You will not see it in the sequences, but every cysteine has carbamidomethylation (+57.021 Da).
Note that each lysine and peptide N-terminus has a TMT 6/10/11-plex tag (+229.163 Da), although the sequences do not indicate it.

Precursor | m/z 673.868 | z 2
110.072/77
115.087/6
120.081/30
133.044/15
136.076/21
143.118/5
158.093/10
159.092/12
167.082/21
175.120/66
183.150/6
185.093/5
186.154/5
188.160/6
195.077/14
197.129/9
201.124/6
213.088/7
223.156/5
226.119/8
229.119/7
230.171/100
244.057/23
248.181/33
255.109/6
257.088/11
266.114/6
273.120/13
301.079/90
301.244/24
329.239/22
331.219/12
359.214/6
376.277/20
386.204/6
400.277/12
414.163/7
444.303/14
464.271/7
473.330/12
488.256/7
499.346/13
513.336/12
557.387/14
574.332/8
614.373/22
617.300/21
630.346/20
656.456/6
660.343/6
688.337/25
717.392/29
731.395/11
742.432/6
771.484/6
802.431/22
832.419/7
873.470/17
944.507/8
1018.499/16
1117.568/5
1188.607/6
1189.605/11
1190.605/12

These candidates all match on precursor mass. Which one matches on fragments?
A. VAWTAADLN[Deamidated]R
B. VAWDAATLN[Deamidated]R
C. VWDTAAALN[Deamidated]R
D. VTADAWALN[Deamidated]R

Selected: C, VWDTAAALN[Deamidated]R. How many b and y ions does each candidate match? 6 for A, 5 for B, 10 for C and 7 for D.

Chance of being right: 99%
Peak annotations:
175.120 → y1
717.392 → y7
832.419 → y8
1018.499 → y9
329.239 → b1
630.346 → b3
731.395 → b4
802.431 → b5
873.470 → b6
944.507 → b7
158.093 → y1-NH3
273.120 → y2-NH3
386.204 → y3-NH3
301.244 → a1
159.092 → imm W
230.171 → whole tag